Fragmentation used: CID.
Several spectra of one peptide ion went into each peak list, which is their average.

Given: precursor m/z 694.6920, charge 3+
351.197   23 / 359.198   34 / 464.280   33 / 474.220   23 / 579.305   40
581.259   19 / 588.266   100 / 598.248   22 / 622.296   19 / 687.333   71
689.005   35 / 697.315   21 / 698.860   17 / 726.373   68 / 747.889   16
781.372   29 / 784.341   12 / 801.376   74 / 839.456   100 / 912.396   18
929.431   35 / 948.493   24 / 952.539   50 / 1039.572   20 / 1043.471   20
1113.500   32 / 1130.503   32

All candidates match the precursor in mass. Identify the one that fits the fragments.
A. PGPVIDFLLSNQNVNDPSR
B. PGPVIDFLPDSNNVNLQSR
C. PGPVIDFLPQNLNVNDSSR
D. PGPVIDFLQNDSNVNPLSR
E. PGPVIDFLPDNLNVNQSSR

Choice A (PGPVIDFLLSNQNVNDPSR). The matched b and y ions number 16 for A, 6 for B, 6 for C, 6 for D and 6 for E.

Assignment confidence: high, 99%
Identified fragments: 359.20 (y3 +PSR), 474.22 (y4 +D), 588.27 (y5 +N), 687.33 (y6 +V), 801.38 (y7 +N), 929.43 (y8 +Q), 1043.47 (y9 +N), 1130.50 (y10 +S), 622.30 (y11++ +L), 351.20 (b4), 464.28 (b5 +I), 579.31 (b6 +D), 726.37 (b7 +F), 839.46 (b8 +L), 952.54 (b9 +L), 1039.57 (b10 +S), 784.34 (y7-NH3), 912.40 (y8-NH3), 689.01 (prec-NH3+++)